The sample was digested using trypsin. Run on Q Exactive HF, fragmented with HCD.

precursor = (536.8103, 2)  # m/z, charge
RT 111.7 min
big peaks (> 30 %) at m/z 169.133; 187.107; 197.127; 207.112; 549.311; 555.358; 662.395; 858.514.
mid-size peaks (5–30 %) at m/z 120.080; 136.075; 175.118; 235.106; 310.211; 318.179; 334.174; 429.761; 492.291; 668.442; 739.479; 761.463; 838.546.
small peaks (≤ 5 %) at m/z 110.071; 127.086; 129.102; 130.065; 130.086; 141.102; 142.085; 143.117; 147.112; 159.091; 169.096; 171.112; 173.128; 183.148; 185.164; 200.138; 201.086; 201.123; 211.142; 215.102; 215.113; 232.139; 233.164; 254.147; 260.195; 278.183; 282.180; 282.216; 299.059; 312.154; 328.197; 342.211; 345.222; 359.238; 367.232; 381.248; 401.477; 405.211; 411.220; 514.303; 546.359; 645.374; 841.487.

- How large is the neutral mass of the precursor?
  1071.606 Da, i.e. (m/z − 1.00728) × 2.

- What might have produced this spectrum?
  1) DVPVIGFIGR - 0.99

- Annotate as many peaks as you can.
  175.12  y1+
232.14  y2+
345.22  y3+
492.29  y4+
549.31  y5+
662.40  y6+
761.46  y7+
858.51  y8+
429.76  y8++
215.10  b2+
312.15  b3+
411.22  b4+
215.11  y2-NH3+
328.20  y3-NH3+
645.37  y6-NH3+
187.11  a2+
143.12  IG-CO internal
169.13  VP-CO internal
171.11  IG internal
197.13  VP internal
310.21  PVI internal
318.18  IGF internal
367.23  PVIG internal
514.30  PVIGF internal
120.08  Imm-F
Likely also present: SFVALPVIAR (2+), giving b2+ 235.11, b3+ 334.17, y3+ 359.24, b4+ 405.21, y5+ 555.36, y6+ 668.44, y7+ 739.48, y8+ 838.55